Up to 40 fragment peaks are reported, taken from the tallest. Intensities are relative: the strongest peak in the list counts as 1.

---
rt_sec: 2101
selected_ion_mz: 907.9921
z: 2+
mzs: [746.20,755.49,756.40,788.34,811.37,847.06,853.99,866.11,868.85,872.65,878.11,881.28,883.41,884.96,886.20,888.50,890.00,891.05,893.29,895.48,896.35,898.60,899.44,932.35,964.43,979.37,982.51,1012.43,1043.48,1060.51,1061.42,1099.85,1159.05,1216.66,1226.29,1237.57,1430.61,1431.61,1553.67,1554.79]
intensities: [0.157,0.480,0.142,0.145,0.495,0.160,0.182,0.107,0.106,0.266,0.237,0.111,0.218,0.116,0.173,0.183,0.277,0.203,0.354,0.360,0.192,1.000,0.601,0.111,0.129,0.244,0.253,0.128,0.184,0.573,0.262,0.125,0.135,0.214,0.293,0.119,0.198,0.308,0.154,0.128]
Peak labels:
932.35: y8
1060.51: y9
755.49: b6
883.41: b7
1553.67: b13
1043.48: y9-NH3
898.60: p-H2O^2+
756.40: b6 iso1
1061.42: y9 iso1
1554.79: b13 iso1
Interpretation: LKERLDQPMTEIVSR
Conf.: weak
Also possible: -
Precursor neutral mass: 1813.970 Da

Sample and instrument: Sample from Mus musculus. Experimental condition: material: purified recombinant protein (ISM1-His); genotype: recombinant His-tagged Ism1; method: LC-MS, 6220 time-of-flight. Proteins were cut into peptides with trypsin. Note that fragmentation was by CID. The fragment scans are low resolution (about ±0.5 m/z).